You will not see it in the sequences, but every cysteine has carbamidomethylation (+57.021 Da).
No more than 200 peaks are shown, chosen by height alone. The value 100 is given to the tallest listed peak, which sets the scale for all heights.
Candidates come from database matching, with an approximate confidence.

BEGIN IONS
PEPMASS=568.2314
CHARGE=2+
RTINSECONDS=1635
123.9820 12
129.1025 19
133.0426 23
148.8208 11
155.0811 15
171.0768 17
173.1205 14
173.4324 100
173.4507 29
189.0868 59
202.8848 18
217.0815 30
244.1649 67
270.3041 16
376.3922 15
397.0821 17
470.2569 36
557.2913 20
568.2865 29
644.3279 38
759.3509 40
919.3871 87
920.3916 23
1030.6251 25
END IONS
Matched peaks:
| m/z | ion |
|---|---|
| 919.39 | y8 |
| 244.16 | y2 |
| 189.09 | a2 |
| 759.35 | y7 |
| 644.33 | y6 |
| 470.26 | y4 |
| 217.08 | b2 |
| 133.04 | imm C(cam) |
| 920.39 | y8 iso1 |
| 557.29 | y5 |
| 129.10 | y1-H2O |
ID: SECDSSPEPK
Conf.: 99%
PTMs: only the fixed ones
Theoretical neutral mass: 1134.4499 Da
Precursor mass error: -1.5 ppm
Bonds covered: 6 of 9
Species: Mus musculus
Residues the ladder does not order: S1-E2, P7-E8, P9-K10

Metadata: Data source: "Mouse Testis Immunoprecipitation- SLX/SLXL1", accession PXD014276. The sample derives from Mus musculus. Immunoprecipitation of SLX/SLXL1 from mouse testis lysate followed by mass spectrometry. Testes from wild type, Slx knockout, Slxl1 knockout and double knockout males were compared to identify interacting proteins. Experimental condition: material: testis lysate; treatment: SLX/SLXL1 antibody immunoprecipitation. Proteolytic enzyme: trypsin. Fragmentation type: HCD.